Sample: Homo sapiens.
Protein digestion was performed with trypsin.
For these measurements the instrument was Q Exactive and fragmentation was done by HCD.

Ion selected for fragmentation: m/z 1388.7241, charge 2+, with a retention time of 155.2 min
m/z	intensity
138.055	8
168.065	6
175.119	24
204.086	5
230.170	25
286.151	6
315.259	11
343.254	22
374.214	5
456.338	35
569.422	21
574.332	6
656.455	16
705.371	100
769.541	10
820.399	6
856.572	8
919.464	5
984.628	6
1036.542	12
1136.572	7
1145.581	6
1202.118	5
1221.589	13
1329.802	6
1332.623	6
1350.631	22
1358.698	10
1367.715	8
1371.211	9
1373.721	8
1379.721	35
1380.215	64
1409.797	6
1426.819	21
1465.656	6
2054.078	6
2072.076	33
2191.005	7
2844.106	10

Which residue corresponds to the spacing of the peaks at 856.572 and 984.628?
The gap comes to 128.056. The residue that fits is glutamine (Q), residue mass 128.059.

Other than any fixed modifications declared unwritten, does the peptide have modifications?
Yes - a TMT 6/10/11-plex tag on the N-terminus.

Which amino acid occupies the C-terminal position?
Arginine, i.e. R.

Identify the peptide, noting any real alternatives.
[TMT6plex]-LLISLSQGNRDESTNVDMSLAQR
Confidence: 99%

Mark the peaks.
175.119 y1; 230.170 intact tag; 286.151 y2-NH3; 315.259 a1; 343.254 b1; 374.214 y3; 456.338 b2; 569.422 b3; 574.332 y5; 656.455 b4; 705.371 y6; 769.541 b5; 820.399 y7; 856.572 b6; 919.464 y8; 984.628 b7; 1036.542 b17^2+; 1136.572 b19-H2O^2+; 1145.581 b19^2+; 1202.118 b20^2+; 1221.589 y11; 1332.623 y12-H2O; 1350.631 y12; 1379.721 parent-H2O^2+; 1380.215 parent-NH3^2+; 1409.797 b11-NH3; 1426.819 b11; 1465.656 y13; 2054.078 b17-H2O; 2072.076 b17; 2191.005 y20-NH3